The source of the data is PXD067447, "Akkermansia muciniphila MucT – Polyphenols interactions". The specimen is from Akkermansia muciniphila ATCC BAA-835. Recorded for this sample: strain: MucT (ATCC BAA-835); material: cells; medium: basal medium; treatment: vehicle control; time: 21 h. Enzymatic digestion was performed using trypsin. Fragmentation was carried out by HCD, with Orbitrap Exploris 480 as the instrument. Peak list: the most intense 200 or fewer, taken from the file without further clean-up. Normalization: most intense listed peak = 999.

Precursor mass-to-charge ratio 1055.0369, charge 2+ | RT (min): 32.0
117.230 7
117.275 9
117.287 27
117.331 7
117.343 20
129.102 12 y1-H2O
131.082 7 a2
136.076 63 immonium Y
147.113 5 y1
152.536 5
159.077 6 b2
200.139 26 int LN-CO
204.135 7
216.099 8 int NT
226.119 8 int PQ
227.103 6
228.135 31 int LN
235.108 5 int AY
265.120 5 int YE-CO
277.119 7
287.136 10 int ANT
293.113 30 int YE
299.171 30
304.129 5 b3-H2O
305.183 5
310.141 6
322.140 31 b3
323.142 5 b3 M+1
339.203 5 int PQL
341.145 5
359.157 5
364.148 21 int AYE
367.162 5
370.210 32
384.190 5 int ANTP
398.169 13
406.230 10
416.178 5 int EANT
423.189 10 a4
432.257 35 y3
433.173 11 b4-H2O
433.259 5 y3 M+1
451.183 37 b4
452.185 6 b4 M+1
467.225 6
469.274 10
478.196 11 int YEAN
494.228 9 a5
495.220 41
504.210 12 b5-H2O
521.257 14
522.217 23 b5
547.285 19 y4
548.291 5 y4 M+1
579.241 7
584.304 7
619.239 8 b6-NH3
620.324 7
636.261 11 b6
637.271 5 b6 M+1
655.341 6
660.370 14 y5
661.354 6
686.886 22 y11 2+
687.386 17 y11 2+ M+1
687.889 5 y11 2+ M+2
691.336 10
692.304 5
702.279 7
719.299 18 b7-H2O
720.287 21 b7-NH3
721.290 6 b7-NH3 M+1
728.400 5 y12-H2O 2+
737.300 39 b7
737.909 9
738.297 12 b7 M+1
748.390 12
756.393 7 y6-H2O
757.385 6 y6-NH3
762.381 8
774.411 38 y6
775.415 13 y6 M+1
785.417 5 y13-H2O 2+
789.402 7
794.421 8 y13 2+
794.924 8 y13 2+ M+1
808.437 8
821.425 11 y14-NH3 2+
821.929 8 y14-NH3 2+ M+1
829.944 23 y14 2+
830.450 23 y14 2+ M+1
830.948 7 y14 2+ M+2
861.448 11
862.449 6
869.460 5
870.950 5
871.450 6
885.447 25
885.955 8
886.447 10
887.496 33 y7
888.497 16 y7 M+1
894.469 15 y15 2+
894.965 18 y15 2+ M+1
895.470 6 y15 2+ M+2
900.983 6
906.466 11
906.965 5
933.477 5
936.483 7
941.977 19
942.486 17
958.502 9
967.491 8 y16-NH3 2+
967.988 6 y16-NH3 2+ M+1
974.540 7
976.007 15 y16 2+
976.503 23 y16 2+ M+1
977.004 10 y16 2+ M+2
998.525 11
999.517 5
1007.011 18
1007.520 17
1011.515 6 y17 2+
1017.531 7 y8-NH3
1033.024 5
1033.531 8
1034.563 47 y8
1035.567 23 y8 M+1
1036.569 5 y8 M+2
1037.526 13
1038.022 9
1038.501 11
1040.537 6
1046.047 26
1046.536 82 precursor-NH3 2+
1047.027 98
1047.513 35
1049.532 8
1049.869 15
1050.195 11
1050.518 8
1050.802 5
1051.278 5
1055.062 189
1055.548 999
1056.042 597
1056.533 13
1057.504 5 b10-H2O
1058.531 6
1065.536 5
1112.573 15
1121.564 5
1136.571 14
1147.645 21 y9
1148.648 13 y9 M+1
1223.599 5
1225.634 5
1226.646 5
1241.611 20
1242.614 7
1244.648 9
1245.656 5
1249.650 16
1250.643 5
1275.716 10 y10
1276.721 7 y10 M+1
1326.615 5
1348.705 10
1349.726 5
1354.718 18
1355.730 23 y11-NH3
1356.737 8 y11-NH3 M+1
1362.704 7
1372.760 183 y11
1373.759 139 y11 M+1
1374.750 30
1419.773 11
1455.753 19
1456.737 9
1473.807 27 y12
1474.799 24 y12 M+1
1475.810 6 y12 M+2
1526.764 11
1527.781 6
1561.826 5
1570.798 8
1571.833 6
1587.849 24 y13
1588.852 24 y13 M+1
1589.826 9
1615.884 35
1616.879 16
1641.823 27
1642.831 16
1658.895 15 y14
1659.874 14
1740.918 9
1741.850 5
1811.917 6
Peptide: SAYEANTPQLFLNIDREK
Chance of being right: 0.99
Elemental formula: C93H145N25O31
Monoisotopic mass: 2108.0538 Da
Cleavages seen: 16 of 17
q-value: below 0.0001
Protein: Transporter, hydrophobe/amphiphile efflux-1 (HAE1) family (Amuc_2030, B2UP69)
Species: Akkermansia muciniphila
Neutral mass: 2108.059 Da
Order taken from the database: R16-E17